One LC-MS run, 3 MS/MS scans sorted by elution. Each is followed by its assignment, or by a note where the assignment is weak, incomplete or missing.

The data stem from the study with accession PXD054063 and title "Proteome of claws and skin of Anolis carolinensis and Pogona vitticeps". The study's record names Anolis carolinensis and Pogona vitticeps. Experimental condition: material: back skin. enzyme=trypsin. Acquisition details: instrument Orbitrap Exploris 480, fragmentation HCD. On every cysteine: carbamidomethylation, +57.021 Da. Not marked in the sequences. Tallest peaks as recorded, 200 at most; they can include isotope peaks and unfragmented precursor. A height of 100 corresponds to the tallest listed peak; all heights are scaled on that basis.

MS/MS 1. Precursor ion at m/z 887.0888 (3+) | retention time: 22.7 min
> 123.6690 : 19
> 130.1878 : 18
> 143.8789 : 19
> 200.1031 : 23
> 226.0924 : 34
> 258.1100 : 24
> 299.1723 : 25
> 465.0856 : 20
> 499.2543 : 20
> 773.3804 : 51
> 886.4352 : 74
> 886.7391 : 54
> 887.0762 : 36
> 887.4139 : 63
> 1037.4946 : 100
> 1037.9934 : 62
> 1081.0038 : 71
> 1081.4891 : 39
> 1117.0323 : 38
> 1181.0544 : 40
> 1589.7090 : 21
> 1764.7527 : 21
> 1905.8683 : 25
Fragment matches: 773.3804 is y8+, 1589.7090 is y15+, 1905.8683 is y19+, 1037.4946 is y21++ +PA, 1081.0038 is y22++ +S, 1181.0544 is y24++ +EA, 299.1723 is b3+ +VAQ, 499.2543 is b5+ +EA, 200.1031 is internal AQ, 258.1100 is internal QE, 1037.9934 is y21++ iso1
Top hit: VAQEASPAAASSTEEAKEEPGGSQEAK (confidence 60%)

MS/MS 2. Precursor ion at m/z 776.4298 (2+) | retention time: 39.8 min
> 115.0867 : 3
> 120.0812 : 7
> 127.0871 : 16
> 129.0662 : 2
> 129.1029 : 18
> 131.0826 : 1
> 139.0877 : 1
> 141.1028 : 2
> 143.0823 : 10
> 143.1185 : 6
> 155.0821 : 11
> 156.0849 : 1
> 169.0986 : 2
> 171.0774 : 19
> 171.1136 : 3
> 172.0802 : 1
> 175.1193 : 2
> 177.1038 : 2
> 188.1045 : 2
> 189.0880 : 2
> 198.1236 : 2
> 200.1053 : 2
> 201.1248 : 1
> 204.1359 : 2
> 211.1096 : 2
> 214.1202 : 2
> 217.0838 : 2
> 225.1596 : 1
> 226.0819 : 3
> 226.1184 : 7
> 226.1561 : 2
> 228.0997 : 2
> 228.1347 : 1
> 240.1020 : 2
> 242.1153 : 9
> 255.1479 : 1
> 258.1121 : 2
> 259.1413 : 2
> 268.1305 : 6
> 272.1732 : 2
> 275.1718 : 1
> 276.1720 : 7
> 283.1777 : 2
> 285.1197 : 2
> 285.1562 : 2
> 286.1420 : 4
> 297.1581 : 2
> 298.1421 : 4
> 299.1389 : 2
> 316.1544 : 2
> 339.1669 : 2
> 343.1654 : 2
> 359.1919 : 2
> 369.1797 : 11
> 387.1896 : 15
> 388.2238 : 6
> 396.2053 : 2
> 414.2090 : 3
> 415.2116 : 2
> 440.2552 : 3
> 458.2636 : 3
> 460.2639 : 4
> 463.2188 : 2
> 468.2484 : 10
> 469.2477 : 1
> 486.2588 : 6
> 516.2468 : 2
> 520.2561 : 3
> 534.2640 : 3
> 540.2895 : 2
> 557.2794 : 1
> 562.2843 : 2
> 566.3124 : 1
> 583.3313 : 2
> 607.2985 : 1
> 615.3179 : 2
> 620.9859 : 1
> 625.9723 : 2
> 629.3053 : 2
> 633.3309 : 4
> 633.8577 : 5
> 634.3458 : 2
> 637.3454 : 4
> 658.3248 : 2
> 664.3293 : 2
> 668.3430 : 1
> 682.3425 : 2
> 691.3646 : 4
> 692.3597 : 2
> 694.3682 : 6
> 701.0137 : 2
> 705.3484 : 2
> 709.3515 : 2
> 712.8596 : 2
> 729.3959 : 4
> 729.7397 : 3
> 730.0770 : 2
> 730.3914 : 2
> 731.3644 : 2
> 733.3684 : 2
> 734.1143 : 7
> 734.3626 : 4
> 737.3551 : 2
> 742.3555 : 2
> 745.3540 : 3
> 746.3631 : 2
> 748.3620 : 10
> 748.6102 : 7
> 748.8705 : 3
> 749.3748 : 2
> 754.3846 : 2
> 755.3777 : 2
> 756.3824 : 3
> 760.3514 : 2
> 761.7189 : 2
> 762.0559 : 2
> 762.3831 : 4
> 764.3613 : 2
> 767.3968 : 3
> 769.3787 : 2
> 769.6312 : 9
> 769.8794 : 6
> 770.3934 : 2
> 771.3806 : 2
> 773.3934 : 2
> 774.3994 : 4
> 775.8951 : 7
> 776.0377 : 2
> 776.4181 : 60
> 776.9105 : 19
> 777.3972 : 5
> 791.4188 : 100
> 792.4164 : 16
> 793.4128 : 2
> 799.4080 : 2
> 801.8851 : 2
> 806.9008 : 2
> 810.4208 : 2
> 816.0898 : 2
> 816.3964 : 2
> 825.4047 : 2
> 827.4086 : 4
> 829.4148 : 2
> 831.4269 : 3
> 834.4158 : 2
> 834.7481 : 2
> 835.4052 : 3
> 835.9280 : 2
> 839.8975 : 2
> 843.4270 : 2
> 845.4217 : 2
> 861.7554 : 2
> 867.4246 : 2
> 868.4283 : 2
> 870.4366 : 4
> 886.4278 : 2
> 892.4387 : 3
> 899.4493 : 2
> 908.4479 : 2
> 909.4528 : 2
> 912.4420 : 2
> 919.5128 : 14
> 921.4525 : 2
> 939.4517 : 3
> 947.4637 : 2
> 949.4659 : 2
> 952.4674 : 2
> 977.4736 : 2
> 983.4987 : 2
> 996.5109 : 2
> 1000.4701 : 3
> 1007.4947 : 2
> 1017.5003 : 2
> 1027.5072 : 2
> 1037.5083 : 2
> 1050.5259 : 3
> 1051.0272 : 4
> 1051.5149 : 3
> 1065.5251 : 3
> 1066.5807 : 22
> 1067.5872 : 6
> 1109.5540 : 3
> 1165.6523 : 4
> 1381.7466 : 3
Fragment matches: 175.1193 is y1+ +R, 272.1732 is y2+ +P, 540.2895 is y5+ +PGN, 637.3454 is y6+ +P, 694.3682 is y7+ +G, 791.4188 is y8+ +P, 919.5128 is y9+ +K, 460.2639 is y9++, 1066.5807 is y10+ +F, 1165.6523 is y11+ +V, 583.3313 is y11++, 633.8577 is y12++ +T, 1381.7466 is y13+ +D, 691.3646 is y13++, 171.1136 is b2+ +AV, 286.1420 is b3+ +D, 387.1896 is b4+ +T, 486.2588 is b5+ +V, 633.3309 is b6+ +F, 255.1479 is y2-NH3+, 774.3994 is y8-NH3+, 268.1305 is b3-H2O+, 369.1797 is b4-H2O+, 468.2484 is b5-H2O+, 615.3179 is b6-H2O+, 143.1185 is a2+, 359.1919 is a4+, 458.2636 is a5+, 776.4181 is p++, 127.0871 is internal PG-CO, 155.0821 is internal PG, 189.0880 is internal DT-CO, 201.1248 is internal TV, 217.0838 is internal DT, 226.1561 is internal KP, 276.1720 is internal FK, 283.1777 is internal KPG, 298.1421 is internal VDT-H2O, 316.1544 is internal VDT, 463.2188 is internal DTVF, 520.2561 is internal PGPPGN, 120.0812 is Imm-F, 156.0849 is internal PG iso1, 469.2477 is b5-H2O+ iso1, 792.4164 is y8+ iso1, 793.4128 is y8+ iso2, 1067.5872 is y10+ iso1
Top hit: AVDTVFKPGPPGNPR (confidence 90%)
Source protein: Titin (TTN, A0ABM5EUM0)

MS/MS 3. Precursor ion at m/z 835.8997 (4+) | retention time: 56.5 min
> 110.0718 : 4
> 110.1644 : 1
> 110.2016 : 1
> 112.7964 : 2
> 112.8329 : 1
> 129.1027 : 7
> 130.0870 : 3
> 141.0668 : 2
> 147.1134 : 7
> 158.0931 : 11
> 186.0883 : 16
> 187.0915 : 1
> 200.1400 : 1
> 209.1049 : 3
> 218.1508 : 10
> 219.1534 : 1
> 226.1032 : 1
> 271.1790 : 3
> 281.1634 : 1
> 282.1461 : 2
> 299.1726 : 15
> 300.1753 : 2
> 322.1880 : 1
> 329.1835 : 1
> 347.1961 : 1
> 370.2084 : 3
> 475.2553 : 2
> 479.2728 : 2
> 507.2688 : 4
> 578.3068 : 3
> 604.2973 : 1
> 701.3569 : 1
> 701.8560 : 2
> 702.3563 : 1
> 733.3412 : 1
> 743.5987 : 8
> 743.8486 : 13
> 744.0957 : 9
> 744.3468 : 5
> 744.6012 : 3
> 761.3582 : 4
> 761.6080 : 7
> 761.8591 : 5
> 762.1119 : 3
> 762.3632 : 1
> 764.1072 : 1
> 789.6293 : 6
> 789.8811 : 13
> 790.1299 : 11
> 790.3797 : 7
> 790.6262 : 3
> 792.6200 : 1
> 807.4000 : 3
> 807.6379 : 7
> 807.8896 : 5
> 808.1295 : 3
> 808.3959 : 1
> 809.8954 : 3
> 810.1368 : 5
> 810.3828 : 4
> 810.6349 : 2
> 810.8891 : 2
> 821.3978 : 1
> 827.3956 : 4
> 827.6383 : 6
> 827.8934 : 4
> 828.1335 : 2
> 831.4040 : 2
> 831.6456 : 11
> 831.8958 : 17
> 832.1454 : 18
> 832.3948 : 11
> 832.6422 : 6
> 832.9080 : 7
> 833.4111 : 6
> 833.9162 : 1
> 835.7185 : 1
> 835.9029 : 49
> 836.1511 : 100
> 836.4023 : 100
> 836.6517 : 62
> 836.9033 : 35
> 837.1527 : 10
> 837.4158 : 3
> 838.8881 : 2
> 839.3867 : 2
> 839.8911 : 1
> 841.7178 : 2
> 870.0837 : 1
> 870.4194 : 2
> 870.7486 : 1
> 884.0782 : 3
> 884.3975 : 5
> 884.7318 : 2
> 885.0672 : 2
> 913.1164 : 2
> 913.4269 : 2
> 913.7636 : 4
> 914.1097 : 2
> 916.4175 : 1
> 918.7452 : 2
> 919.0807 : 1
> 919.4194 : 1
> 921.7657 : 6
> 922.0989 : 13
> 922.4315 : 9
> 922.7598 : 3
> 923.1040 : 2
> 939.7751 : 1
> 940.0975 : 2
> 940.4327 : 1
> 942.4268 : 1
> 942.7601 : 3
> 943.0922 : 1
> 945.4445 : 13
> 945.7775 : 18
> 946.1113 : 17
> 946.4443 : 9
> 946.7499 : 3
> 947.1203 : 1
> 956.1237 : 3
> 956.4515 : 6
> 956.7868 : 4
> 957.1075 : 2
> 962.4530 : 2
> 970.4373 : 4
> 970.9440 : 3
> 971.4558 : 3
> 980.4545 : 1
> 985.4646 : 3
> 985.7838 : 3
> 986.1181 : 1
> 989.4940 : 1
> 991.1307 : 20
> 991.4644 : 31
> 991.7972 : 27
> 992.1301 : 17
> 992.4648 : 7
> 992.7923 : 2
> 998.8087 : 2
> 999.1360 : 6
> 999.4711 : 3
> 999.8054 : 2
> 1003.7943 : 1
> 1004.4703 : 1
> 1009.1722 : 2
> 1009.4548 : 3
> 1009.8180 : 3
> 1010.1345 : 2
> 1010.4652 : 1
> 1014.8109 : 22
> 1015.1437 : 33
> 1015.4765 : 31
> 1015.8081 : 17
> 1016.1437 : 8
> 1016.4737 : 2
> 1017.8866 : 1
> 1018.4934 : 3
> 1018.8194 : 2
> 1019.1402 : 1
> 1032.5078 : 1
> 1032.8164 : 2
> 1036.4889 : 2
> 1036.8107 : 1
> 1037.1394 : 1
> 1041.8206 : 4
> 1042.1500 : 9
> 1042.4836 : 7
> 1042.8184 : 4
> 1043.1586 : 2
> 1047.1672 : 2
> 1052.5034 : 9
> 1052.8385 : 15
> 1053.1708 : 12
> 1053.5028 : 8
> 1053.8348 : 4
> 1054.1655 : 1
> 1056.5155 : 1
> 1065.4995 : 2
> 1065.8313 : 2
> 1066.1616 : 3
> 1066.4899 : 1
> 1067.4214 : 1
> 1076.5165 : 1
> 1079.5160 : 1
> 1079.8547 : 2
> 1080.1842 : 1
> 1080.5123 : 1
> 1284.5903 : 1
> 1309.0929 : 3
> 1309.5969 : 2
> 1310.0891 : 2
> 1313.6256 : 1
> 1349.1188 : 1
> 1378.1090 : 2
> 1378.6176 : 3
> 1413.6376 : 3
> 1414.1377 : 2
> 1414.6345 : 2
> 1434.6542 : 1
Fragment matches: 147.1134 is y1+ +K, 218.1508 is y2+ +A, 347.1961 is y3+ +E, 475.2553 is y4+ +Q, 604.2973 is y5+ +E, 733.3412 is y6+ +E, 970.4373 is y15++, 884.0782 is y21+++, 921.7657 is y22+++ +L, 945.4445 is y23+++ +A, 991.1307 is y24+++ +H, 1014.8109 is y25+++ +A, 761.3582 is y25++++, 1052.5034 is y26+++ +L, 789.6293 is y26++++, 186.0883 is b2+ +NA, 299.1726 is b3+ +L, 370.2084 is b4+ +A, 507.2688 is b5+ +H, 578.3068 is b6+ +A, 701.3569 is b13++, 838.8881 is b15++ +CD, 870.0837 is b22+++, 956.1237 is b24+++ +EE, 998.8087 is b25+++ +Q, 1041.8206 is b26+++ +E, 1065.4995 is b27+++ +A, 129.1027 is y1-H2O+, 130.0870 is y1-NH3+, 200.1400 is y2-H2O+, 329.1835 is y3-H2O+, 281.1634 is b3-H2O+, 282.1461 is b3-NH3+, 158.0931 is a2+, 271.1790 is a3+, 479.2728 is a5+, 831.4040 is p-H2O++++, 831.6456 is p-NH3++++, 835.9029 is p++++, 209.1049 is internal AH, 322.1880 is internal LAH, 110.0718 is Imm-H, 187.0915 is b2+ iso1, 219.1534 is y2+ iso1, 300.1753 is b3+ iso1, 701.8560 is b13++ iso1, 702.3563 is b13++ iso2, 761.6080 is y25++++ iso1, 761.8591 is y25++++ iso2, 762.1119 is y25++++ iso3, 789.8811 is y26++++ iso1, 790.1299 is y26++++ iso2, 790.3797 is y26++++ iso3, 831.8958 is p-NH3++++ iso1, 832.1454 is p-NH3++++ iso2, 832.3948 is p-NH3++++ iso3, 836.1511 is p++++ iso1, 836.4023 is p++++ iso2, 836.6517 is p++++ iso3, 839.3867 is b15++ iso1, 839.8911 is b15++ iso2, 870.4194 is b22+++ iso1, 870.7486 is b22+++ iso2, 922.0989 is y22+++ iso1, 922.4315 is y22+++ iso2, 922.7598 is y22+++ iso3, 945.7775 is y23+++ iso1, 946.1113 is y23+++ iso2, 946.4443 is y23+++ iso3, 956.4515 is b24+++ iso1, 956.7868 is b24+++ iso2, 970.9440 is y15++ iso1, 991.4644 is y24+++ iso1, 991.7972 is y24+++ iso2, 992.1301 is y24+++ iso3, 999.1360 is b25+++ iso1, 999.4711 is b25+++ iso2, 999.8054 is b25+++ iso3, 1015.1437 is y25+++ iso1, 1015.4765 is y25+++ iso2, 1015.8081 is y25+++ iso3, 1042.1500 is b26+++ iso1, 1042.4836 is b26+++ iso2, 1042.8184 is b26+++ iso3, 1052.8385 is y26+++ iso1, 1053.1708 is y26+++ iso2, 1053.5028 is y26+++ iso3, 1065.8313 is b27+++ iso1, 1066.1616 is b27+++ iso2, 1066.4899 is b27+++ iso3
Top hit: NALAHALQSSRHDCDLLREQYEEEQEAK (confidence 99%)